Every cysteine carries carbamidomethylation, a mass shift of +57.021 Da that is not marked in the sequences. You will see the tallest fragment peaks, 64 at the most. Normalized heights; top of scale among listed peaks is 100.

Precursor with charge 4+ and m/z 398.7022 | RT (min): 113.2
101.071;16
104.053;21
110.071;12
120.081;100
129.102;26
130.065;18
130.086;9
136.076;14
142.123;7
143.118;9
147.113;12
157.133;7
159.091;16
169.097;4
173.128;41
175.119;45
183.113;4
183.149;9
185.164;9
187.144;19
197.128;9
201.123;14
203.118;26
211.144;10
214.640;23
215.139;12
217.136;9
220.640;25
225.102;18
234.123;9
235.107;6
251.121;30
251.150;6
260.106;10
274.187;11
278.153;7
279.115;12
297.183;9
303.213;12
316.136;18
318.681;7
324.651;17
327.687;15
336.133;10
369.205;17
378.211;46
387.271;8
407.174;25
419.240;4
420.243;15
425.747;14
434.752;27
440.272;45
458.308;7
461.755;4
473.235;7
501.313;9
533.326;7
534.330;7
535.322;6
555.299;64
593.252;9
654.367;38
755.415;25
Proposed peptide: FMQWMLTVDHKR (prob. 0.99)
Modified residues: none; Theoretical neutral mass: 1590.7799 Da
Labelled peaks:
101.071 Q immonium
104.053 M immonium
110.071 H immonium
120.081 F immonium
159.091 W immonium
173.128 internal-TV-CO
175.119 y1
183.113 internal-TV-H2O
187.144 internal-LT-CO
197.128 internal-LT-H2O
201.123 internal-TV
215.139 internal-LT
220.640 y3++
251.121 a2
260.106 internal-MQ
278.153 y4++
279.115 b2
303.213 y2
318.681 y5-H2O++
327.687 y5++
369.205 y6-H2O++
378.211 y6++
407.174 b3
425.747 y7-H2O++
434.752 y7++
440.272 y3
555.299 y4
593.252 b4
654.367 y5
755.415 y6

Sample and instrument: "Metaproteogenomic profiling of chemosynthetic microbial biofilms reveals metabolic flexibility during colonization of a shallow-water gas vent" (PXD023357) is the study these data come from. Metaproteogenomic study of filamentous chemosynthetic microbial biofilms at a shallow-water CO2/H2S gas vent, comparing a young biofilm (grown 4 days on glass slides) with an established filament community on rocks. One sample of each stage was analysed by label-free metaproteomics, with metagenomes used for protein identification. Recorded for this sample: organism: microbial mat metagenome (Epsilon- and Gammaproteobacteria); material: filamentous microbial biofilm; setting: shallow-water marine gas vent, about 3 m depth; extract: total protein, Laemmli buffer and urea, in-gel trypsin digest; method: label-free nanoLC-MS/MS, C18, Q Exactive HF, data-dependent acquisition. Proteins were digested with trypsin.